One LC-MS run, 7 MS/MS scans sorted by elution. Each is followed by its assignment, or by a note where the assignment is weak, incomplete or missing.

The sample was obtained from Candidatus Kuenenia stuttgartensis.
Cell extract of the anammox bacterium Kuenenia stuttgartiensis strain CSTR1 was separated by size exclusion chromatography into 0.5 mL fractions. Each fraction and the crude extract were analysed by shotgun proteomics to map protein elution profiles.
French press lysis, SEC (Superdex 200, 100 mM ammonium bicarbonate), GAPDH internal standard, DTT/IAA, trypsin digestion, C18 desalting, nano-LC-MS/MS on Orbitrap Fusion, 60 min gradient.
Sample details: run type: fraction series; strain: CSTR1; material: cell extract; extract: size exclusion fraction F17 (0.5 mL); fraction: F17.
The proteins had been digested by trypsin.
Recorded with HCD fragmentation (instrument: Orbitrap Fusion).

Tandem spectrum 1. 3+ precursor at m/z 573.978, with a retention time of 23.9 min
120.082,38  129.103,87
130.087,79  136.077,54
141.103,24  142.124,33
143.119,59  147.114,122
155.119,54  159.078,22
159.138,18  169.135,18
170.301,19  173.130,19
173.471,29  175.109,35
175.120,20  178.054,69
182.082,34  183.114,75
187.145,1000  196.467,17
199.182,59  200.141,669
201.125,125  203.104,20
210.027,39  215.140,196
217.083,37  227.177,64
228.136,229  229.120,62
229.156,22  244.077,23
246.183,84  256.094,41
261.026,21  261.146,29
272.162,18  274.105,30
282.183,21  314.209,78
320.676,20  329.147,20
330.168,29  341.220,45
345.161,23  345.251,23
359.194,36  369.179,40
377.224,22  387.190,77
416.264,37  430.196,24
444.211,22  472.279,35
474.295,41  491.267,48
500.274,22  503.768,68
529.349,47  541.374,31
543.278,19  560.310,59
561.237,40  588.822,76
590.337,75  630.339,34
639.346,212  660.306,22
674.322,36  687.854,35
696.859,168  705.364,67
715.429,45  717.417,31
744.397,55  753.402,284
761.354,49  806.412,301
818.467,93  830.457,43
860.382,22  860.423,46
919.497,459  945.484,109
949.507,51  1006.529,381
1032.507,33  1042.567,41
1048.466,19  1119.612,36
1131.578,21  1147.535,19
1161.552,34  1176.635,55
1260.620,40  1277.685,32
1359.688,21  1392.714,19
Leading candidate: TIIDTGIGMTKDEVVK
How sure: very high, 99%
Bonds covered: 13 of 15; From protein: Chaperone protein HtpG (HtpG, Q1PZN3)
Assignments: 147.114 [y(1) +K], 246.183 [y(2) +V], 345.251 [y(3) +V], 173.130 [y(3) 2+], 474.295 [y(4) +E], 717.417 [y(6) +KD], 818.467 [y(7) +T], 949.507 [y(8) +M], 1006.529 [y(9) +G], 503.768 [y(9) 2+], 1119.612 [y(10) +I], 560.310 [y(10) 2+], 1176.635 [y(11) +G], 588.822 [y(11) 2+], 1277.685 [y(12) +T], 639.346 [y(12) 2+], 1392.714 [y(13) +D], 696.859 [y(13) 2+], 753.402 [y(14) 2+ +I], 215.140 [b(2) +TI], 129.103 [y(1)-H2O], 130.087 [y(1)-NH3], 229.156 [y(2)-NH3], 630.339 [y(12)-H2O 2+], 687.854 [y(13)-H2O 2+], 744.397 [y(14)-H2O 2+], 187.145 [a(2)], 159.078 [int(TG)], 199.182 [int(II-CO)], 201.125 [int(ID-CO)], 217.083 [int(DT)], 227.177 [int(II)], 228.136 [int(GIG)], 229.120 [int(ID)], 256.094 [int(DTG-H2O)], 272.162 [int(TGI)], 274.105 [int(DTG)], 330.168 [int(IDT)], 387.190 [int(IDTG)]

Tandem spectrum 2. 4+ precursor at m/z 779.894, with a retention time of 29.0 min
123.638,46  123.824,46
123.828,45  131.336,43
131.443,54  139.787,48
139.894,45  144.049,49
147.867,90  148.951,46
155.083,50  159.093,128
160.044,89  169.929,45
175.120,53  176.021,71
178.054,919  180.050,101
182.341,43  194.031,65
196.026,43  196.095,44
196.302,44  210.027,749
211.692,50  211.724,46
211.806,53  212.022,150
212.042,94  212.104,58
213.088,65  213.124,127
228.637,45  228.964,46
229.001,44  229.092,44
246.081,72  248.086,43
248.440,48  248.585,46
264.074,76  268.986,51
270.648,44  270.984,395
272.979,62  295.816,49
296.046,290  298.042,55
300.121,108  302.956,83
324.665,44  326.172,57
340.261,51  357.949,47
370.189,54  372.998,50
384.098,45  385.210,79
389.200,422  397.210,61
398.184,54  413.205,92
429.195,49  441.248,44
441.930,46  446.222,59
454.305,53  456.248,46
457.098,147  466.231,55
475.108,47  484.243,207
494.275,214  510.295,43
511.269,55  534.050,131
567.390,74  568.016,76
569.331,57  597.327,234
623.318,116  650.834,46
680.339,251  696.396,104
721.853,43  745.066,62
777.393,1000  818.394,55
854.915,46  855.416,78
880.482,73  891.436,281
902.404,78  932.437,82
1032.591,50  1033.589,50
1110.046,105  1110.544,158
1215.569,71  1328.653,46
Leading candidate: SPDIAIVTTPGGWISDKTESGINPGEGYVR
How sure: high, 90%
Bonds covered: 13 of 29; From protein: LL-diaminopimelate aminotransferase (dapC, Q1Q3U7)
Assignments: 175.120 [y(1) +R], 494.275 [y(4) +GYV], 623.318 [y(5) +E], 680.339 [y(6) +G], 777.393 [y(7) +P], 389.200 [y(7) 2+], 891.436 [y(8) +N], 446.222 [y(8) 2+], 854.915 [y(16) 2+], 1110.046 [y(21) 2+], 300.121 [b(3) +SPD], 413.205 [b(4) +I], 484.243 [b(5) +A], 597.327 [b(6) +I], 696.396 [b(7) +V], 466.231 [b(5)-H2O], 880.482 [b(9)-H2O], 385.210 [a(4)], 456.248 [a(5)], 569.331 [a(6)], 212.104 [int(PGG)], 326.172 [int(PDI)], 397.210 [int(PDIA)], 398.184 [int(PGGW)], 510.295 [int(PDIAI)], 511.269 [int(PGGWI)], 159.093 [Imm-W], 855.416 [y(16) 2+ iso1], 1110.544 [y(21) 2+ iso1]

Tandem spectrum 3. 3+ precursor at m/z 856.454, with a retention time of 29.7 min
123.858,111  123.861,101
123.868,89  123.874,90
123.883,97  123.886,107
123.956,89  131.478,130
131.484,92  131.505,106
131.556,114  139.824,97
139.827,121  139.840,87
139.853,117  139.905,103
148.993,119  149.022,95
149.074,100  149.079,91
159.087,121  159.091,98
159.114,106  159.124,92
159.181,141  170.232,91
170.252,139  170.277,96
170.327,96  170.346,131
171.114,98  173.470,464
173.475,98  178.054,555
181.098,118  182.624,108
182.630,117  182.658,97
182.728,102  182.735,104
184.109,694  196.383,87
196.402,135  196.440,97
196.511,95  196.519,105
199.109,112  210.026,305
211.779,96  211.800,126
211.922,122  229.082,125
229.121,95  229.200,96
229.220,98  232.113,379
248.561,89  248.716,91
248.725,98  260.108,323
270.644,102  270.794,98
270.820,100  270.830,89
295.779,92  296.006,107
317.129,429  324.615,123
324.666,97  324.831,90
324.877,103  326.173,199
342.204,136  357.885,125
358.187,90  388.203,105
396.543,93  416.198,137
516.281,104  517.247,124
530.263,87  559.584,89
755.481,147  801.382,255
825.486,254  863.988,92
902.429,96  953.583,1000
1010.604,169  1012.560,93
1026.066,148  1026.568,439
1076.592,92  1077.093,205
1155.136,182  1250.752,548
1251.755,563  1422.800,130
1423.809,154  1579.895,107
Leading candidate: [+57.0215]-AMGVTPIDFGVGDPTVPTPEIIRK
How sure: low, 40%
Assignments: 755.481 [y(6)], 953.583 [y(8) +PT], 1250.752 [y(11) +PTV], 1422.800 [y(13) +GD], 1026.066 [y(19) 2+], 1076.592 [y(20) 2+ +T], 260.108 [b(2) +[+57.0215]-AM], 317.129 [b(3) +G], 416.198 [b(4) +V], 517.247 [b(5) +T], 232.113 [a(2)], 388.203 [a(4)], 326.173 [int(PID)], 530.263 [int(PIDFG)], 1077.093 [y(20) 2+ iso1], 1251.755 [y(11) iso1], 1423.809 [y(13) iso1]

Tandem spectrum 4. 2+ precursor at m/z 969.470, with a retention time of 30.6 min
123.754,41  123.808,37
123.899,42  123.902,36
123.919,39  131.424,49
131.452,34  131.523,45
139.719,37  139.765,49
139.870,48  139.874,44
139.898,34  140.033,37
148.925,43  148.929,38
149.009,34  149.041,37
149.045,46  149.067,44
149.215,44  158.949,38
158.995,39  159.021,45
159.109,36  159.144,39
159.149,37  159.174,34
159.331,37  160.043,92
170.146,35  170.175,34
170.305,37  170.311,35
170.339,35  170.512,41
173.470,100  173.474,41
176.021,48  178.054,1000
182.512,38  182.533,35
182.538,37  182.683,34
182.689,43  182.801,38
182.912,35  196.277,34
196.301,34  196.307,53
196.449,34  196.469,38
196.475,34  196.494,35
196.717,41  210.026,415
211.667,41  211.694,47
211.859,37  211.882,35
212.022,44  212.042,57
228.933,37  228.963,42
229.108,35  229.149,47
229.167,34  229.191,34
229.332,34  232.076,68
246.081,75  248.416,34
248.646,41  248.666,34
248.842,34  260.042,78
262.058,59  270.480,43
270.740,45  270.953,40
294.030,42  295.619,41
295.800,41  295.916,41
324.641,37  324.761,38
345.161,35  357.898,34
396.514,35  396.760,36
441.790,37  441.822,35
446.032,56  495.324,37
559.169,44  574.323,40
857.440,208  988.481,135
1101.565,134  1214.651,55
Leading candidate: AC[+57.0215]LESYIIMPADLEQGK
How sure: moderate, 70%
Assignments: 574.323 [y(5)], 857.440 [y(8) +PAD], 988.481 [y(9) +M], 1101.565 [y(10) +I], 1214.651 [y(11) +I], 232.076 [b(2) +AC[+57.0215]], 345.161 [b(3) +L]

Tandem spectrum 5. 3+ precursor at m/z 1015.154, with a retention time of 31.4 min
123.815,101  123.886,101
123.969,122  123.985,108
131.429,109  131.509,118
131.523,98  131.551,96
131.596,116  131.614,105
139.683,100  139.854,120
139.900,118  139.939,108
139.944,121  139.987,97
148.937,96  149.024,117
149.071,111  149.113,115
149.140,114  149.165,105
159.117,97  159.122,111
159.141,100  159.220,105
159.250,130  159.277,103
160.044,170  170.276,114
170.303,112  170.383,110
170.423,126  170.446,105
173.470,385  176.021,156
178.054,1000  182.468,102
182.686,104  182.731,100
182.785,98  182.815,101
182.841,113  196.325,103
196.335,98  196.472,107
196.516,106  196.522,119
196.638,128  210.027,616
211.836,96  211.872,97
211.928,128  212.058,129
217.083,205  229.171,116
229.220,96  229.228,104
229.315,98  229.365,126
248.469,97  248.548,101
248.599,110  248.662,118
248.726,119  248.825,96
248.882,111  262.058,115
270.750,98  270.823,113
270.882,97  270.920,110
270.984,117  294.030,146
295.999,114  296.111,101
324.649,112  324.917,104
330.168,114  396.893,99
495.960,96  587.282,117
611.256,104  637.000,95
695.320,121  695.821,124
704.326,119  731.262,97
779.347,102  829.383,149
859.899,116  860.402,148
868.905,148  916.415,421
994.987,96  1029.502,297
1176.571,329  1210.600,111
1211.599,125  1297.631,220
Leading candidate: TDLPGPFHITMSPDGSTLFISNQSGHSVT
How sure: high, 90%
Bonds covered: 9 of 28
Assignments: 587.282 [y(6)], 829.383 [y(8) +NQ], 916.415 [y(9) +S], 1029.502 [y(10) +I], 1176.571 [y(11) +F], 217.083 [b(2) +TD], 330.168 [b(3) +L], 1210.600 [b(11)], 1297.631 [b(12) +S], 868.905 [b(17)-H2O 2+], 1211.599 [b(11) iso1]

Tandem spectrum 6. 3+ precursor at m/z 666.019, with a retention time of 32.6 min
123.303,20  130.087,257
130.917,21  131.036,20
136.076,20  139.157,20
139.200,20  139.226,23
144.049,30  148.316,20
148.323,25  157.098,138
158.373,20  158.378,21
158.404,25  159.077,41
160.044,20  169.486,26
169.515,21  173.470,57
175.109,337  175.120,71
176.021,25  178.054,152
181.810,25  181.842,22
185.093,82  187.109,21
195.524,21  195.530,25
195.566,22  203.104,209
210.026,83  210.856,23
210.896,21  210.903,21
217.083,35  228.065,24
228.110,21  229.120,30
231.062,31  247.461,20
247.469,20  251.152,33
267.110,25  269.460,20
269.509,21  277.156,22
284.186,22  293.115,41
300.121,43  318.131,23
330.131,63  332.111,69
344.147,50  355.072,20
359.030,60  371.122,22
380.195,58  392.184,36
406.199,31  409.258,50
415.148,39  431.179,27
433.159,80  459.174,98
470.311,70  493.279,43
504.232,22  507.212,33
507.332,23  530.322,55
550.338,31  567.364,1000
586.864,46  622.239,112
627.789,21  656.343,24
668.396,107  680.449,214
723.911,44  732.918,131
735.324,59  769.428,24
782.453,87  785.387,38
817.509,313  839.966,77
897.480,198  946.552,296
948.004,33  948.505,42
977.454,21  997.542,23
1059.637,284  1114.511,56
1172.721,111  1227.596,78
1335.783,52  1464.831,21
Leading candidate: TTDDVEYIIEHLPPVVR
How sure: very high, 99%
Bonds covered: 14 of 16; From protein: Cysteine desulfurase (nifS, Q1Q2D8)
Assignments: 175.120 [y(1) +R], 470.311 [y(4) +PVV], 567.364 [y(5) +P], 284.186 [y(5) 2+], 680.449 [y(6) +L], 817.509 [y(7) +H], 409.258 [y(7) 2+], 946.552 [y(8) +E], 1059.637 [y(9) +I], 530.322 [y(9) 2+], 1172.721 [y(10) +I], 586.864 [y(10) 2+], 1335.783 [y(11) +Y], 668.396 [y(11) 2+], 1464.831 [y(12) +E], 732.918 [y(12) 2+], 782.453 [y(13) 2+ +V], 839.966 [y(14) 2+ +D], 897.480 [y(15) 2+ +D], 948.004 [y(16) 2+ +T], 203.104 [b(2) +TT], 318.131 [b(3) +D], 433.159 [b(4) +D], 550.338 [y(5)-NH3], 723.911 [y(12)-H2O 2+], 185.093 [b(2)-H2O], 300.121 [b(3)-H2O], 415.148 [b(4)-H2O], 175.109 [a(2)], 217.083 [int(TD)], 229.120 [int(VE)], 231.062 [int(DD)], 251.152 [int(HL)], 267.110 [int(EH)], 277.156 [int(YI)], 293.115 [int(EY)], 330.131 [int(DDV)], 332.111 [int(TDD)], 344.147 [int(DVE)], 380.195 [int(IEH)], 392.184 [int(VEY)], 406.199 [int(EYI)], 431.179 [int(TDDV)], 459.174 [int(DDVE)], 493.279 [int(IIEH)], 507.212 [int(DVEY)], 136.076 [Imm-Y], 948.505 [y(16) 2+ iso1]

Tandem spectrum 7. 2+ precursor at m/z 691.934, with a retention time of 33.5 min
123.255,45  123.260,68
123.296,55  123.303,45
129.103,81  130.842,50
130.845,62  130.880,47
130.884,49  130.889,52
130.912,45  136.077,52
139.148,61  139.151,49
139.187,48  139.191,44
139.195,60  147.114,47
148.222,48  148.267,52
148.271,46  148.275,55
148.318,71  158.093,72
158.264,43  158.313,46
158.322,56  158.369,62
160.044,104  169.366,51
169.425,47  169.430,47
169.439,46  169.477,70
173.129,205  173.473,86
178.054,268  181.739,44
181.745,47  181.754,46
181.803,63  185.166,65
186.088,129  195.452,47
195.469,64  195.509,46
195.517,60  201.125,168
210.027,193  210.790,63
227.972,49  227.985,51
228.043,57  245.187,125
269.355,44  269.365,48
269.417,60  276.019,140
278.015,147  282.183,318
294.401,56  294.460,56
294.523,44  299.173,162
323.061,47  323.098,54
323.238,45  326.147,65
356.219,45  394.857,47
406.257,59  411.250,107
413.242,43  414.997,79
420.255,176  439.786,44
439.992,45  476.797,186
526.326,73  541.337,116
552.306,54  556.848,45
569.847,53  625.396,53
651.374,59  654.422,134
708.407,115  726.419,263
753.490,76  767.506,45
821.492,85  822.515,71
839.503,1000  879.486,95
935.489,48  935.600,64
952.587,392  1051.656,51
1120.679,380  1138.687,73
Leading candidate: NAIKPTTILVSIL
How sure: very high, 99%
Bonds covered: 7 of 12
Assignments: 245.187 [y(2) +IL], 186.088 [b(2) +NA], 299.173 [b(3) +I], 726.419 [b(7)], 839.503 [b(8) +I], 420.255 [b(8) 2+], 952.587 [b(9) +L], 476.797 [b(9) 2+], 1051.656 [b(10) +V], 526.326 [b(10) 2+], 1138.687 [b(11) +S], 569.847 [b(11) 2+], 708.407 [b(7)-H2O], 821.492 [b(8)-H2O], 411.250 [b(8)-H2O 2+], 1120.679 [b(11)-H2O], 158.093 [a(2)], 413.242 [int(PTTI)], 625.396 [int(PTTILV)]